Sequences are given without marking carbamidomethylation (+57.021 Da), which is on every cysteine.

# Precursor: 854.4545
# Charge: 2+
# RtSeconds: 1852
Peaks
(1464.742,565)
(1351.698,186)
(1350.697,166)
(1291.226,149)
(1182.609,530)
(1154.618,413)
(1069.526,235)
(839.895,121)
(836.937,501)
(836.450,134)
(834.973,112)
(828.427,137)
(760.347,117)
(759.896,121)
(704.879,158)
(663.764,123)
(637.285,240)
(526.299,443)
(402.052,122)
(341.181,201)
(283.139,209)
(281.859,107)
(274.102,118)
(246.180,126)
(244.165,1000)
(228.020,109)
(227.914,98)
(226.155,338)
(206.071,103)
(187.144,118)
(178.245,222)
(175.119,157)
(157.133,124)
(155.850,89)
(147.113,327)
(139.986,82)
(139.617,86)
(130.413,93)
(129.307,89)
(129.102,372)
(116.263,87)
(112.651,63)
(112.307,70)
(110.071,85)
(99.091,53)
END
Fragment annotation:
- 147.113: y1 +K
- 244.165: y2 +P
- 526.299: y5 +PAN
- 704.879: y13++
- 1069.526: b10
- 1182.609: b11 +I
- 1350.697: b13 +PA
- 1464.742: b14 +N
- 129.102: y1-H2O
- 226.155: y2-H2O
- 341.181: y3-NH3
- 157.133: a2
- 1154.618: a11
- 283.139: int(PAN)
- 1351.698: b13 isotope
Candidate sequences:
* LADADAERINIPANPK, 0.90
PTMs: none
Theoretical neutral mass: 1706.8951 Da
Precursor mass error: -0.4 ppm
Matched intensity: 58%
Bond coverage: 6 of 15
Precursor neutral mass: 1706.894 Da

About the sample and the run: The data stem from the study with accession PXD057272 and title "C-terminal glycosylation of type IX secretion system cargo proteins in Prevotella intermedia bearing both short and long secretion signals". Organism(s): Prevotella intermedia ATCC 25611 = DSM 20706. Sample conditions: strain: ATCC 25611; medium: brain-heart infusion and tryptic soy broth with hemin, vitamin K and cysteine; time: 24 h growth. The digesting enzyme was trypsin. For these measurements the instrument was Orbitrap Fusion Lumos.